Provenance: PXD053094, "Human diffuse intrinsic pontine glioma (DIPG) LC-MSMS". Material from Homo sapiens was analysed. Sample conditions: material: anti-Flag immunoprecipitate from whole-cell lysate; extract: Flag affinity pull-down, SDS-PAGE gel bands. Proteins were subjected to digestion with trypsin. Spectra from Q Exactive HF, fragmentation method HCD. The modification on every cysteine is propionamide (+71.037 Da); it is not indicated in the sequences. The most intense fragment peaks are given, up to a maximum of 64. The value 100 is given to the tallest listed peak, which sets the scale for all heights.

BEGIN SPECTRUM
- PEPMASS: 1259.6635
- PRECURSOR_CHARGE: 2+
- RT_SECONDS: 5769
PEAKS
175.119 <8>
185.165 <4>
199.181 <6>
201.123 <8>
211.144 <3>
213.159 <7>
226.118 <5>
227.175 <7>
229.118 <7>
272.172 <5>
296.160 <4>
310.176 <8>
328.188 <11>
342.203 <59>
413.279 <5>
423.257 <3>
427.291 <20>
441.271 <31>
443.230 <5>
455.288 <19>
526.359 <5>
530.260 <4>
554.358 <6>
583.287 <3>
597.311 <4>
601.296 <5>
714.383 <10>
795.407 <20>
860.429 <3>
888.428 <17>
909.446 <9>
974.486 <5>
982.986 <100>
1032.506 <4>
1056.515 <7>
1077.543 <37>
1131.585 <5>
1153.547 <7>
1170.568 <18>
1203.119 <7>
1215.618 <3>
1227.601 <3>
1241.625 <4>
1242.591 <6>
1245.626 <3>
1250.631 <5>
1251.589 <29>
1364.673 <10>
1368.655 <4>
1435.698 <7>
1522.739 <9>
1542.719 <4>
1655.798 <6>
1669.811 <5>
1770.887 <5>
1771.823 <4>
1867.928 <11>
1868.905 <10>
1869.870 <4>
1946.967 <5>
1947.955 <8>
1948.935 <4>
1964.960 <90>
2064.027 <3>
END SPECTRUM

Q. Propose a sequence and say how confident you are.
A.
#1 ILDIVPPTFSALCPANPTCIYK - 0.99

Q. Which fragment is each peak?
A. internal-IV-28 at 185.165 | a(2) at 199.181 | internal-LD-28 at 201.123 | internal-IV at 213.159 | b(2) at 227.175 | internal-LD at 229.118 | internal-PPT at 296.160 | y(2) at 310.176 | internal-DIV at 328.188 | b(3) at 342.203 | y(3) at 423.257 | a(4) at 427.291 | internal-LDIV at 441.271 | internal-PPTF at 443.230 | b(4) at 455.288 | a(5) at 526.359 | internal-PPTFS at 530.260 | b(5) at 554.358 | y(4) at 597.311 | internal-PPTFSA at 601.296 | y(6) at 795.407 | y(7) at 909.446 | y(17)-17^2 at 974.486 | y(17)^2 at 982.986 | y(9) at 1077.543 | y(21)^2 at 1203.119 | y(10) at 1251.589 | y(11) at 1364.673 | y(12) at 1435.698 | y(13) at 1522.739 | y(14) at 1669.811 | y(16) at 1867.928 | y(17)-18 at 1946.967 | y(17)-17 at 1947.955 | y(17) at 1964.960 | y(18) at 2064.027

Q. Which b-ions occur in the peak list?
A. b2, b3, b4 and b5.